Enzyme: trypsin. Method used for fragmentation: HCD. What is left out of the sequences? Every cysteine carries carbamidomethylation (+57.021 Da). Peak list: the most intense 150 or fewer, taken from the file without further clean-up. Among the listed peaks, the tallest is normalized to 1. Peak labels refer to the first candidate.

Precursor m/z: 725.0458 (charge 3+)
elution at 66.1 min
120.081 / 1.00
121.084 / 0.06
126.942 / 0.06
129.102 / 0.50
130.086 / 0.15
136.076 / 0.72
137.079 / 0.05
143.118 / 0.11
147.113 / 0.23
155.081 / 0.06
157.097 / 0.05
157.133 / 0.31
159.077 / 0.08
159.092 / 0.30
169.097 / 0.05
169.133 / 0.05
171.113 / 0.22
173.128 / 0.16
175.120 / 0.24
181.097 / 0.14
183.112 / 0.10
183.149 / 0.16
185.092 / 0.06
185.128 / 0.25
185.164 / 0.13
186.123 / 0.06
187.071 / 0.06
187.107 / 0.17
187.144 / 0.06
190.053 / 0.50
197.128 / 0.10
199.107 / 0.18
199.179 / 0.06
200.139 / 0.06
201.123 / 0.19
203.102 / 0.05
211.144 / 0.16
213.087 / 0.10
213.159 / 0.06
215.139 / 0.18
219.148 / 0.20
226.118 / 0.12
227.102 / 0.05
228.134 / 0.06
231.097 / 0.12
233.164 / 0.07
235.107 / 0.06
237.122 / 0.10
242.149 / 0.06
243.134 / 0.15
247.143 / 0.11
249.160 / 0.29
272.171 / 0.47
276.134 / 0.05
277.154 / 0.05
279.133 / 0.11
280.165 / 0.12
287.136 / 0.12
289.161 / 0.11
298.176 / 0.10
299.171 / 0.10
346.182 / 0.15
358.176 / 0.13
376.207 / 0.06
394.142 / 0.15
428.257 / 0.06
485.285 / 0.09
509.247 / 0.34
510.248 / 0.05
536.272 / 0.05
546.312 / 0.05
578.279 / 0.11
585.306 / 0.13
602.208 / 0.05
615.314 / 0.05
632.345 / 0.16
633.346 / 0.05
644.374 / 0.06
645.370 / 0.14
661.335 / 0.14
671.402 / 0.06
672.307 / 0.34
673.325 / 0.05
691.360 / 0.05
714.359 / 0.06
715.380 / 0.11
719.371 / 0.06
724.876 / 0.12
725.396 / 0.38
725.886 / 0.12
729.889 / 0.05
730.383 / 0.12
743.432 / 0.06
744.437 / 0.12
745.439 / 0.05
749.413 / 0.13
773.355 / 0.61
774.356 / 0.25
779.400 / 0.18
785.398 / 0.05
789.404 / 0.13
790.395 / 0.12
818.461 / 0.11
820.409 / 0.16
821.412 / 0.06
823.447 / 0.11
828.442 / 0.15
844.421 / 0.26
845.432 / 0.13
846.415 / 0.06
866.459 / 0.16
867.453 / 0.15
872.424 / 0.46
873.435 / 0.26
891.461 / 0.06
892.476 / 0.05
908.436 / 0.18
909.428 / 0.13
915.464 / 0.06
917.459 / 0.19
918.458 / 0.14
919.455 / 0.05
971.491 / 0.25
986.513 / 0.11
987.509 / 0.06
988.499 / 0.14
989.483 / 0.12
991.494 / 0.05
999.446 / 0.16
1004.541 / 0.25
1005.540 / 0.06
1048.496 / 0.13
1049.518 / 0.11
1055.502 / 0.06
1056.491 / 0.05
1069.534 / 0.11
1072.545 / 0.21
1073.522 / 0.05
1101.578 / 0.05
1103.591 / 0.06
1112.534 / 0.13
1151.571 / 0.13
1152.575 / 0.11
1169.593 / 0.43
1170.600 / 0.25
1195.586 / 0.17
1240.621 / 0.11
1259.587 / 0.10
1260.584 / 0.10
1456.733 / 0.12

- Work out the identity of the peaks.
  175.120  y1
289.161  y2
346.182  y3
509.247  y4
672.307  y5
773.355  y6
872.424  y7
971.491  y8
1072.545  y9
1169.593  y10
585.306  y10(2+)
1240.621  y11
277.154  b2
578.279  b5
691.360  b6
820.409  b7
1004.541  b9
1101.578  b10
1055.502  y9-17
1151.571  y10-18
789.404  y14-18(2+)
915.464  b8-18
986.513  b9-18
249.160  a2
719.371  parent-17(3+)
280.165  int(PTV-18)
298.176  int(PTV)
136.076  imm(Y)
137.079  imm(Y) isotope
510.248  y4 isotope
774.356  y6 isotope
821.412  b7 isotope
987.509  b9-18 isotope
1005.540  b9 isotope
1152.575  y10-18 isotope
1170.600  y10 isotope

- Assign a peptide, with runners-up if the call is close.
  LYTEAIELAPTVVTYYGNR (confidence 0.95)

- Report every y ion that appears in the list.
  y1, y2, y3, y4, y5, y6, y7, y8, y9, y10 and y11.

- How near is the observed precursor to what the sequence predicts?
  theoretical_mz=725.0440; error=+2.4 ppm.

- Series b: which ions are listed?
  b2, b5, b6, b7, b9 and b10.